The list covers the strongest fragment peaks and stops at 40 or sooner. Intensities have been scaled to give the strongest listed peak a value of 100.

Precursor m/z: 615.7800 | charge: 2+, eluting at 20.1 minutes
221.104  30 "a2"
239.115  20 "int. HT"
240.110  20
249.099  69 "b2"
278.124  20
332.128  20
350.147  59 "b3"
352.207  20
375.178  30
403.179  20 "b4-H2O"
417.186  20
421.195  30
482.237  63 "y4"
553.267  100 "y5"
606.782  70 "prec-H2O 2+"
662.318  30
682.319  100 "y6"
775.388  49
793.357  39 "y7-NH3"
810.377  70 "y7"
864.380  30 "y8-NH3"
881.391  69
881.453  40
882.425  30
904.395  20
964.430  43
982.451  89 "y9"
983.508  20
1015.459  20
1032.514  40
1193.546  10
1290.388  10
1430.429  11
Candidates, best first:
1) [-17.0265]-QHTAQEASYGR	0.99
PTMs: cyclisation to pyroglutamate on the N-terminus
Molecular formula: C51H75N17O19
Calculated mass: 1229.5425 Da
Intensity explained: 58%
Bond coverage: 6 of 10
Neutral mass: 1229.545 Da

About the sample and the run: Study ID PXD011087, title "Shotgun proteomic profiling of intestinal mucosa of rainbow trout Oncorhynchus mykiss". Taxonomy: Oncorhynchus mykiss. Experimental condition: material: posterior intestinal mucosa; treatment: Yersinia ruckeri biotype 2 (A7959-11) bath exposure; time: 3 days post exposure; extract: FASP tryptic digest. Proteins were cut into peptides with trypsin. Instrument = TripleTOF 5600.